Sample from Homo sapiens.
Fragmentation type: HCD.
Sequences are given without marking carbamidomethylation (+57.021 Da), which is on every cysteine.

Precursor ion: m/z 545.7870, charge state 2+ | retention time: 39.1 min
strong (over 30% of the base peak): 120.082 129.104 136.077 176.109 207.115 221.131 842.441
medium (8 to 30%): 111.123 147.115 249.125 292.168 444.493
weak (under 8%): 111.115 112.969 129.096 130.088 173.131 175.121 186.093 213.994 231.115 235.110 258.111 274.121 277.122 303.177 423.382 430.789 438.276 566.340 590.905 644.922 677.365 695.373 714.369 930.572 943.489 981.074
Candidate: FTFEQYKK
Conf.: very high
Share of listed intensity explained: 63%
Backbone bonds with an ion: 6 of 7
Protein match: Mitochondrial 2-oxodicarboxylate carrier (SLC25A21, Q9BQT8)
Taxon: Homo sapiens
Measured neutral mass: 1089.559 Da
Residues whose order the peaks leave open: Y6-K7
Ion assignments:
120.082: F immonium
129.104: y1-H2O
130.088: y1-NH3
136.077: Y immonium
147.115: y1
221.131: a2
231.115: b2-H2O
249.125: b2
258.111: internal EQ
277.122: internal FE
292.168: internal YK
438.276: y3
566.340: y4
677.365: y5-H2O
695.373: y5
842.441: y6
943.489: y7